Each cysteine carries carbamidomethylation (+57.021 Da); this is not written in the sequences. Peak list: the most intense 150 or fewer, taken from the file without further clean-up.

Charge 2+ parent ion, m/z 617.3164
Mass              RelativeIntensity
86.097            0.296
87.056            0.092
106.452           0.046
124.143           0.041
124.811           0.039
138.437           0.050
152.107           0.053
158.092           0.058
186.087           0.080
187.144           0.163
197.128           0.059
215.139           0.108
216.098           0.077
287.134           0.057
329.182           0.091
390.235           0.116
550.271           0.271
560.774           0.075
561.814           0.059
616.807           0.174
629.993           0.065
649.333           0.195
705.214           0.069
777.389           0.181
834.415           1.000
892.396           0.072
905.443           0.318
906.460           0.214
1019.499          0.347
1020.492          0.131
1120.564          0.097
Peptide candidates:
* LTNAGQVCTAAK: 99%
Elemental formula: C50H88N16O18S | Calculated monoisotopic mass: 1232.6183 Da | Mass error: -0.1 ppm | Matched intensity: 76% | Backbone bonds with an ion: 8 of 11 | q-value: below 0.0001 | Observed mass: 1232.618 Da | Order taken from the database: T9-K12
Annotated peaks: immonium L/I 86.097; immonium N 87.056; int(NA-CO) 158.092; int(NA) 186.087; a2 187.144; b2-H2O 197.128; b2 215.139; int(TN) 216.098; int(TNA) 287.134; b3 329.182; y4 390.235; y5 550.271; y11(2+) 560.774; y6 649.333; y7 777.389; y8 834.415; y9 905.443; y10 1019.499

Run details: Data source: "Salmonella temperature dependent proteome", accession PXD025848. Organism of origin: Salmonella enterica subsp. enterica serovar Typhimurium str. 14028S. The sample: strain: 14028s (NCTC 12023); genotype: wild type; material: whole cell lysate; treatment: growth temperature 20 °C; medium: LB medium. Digestion: trypsin. Acquisition instrument: Q Exactive.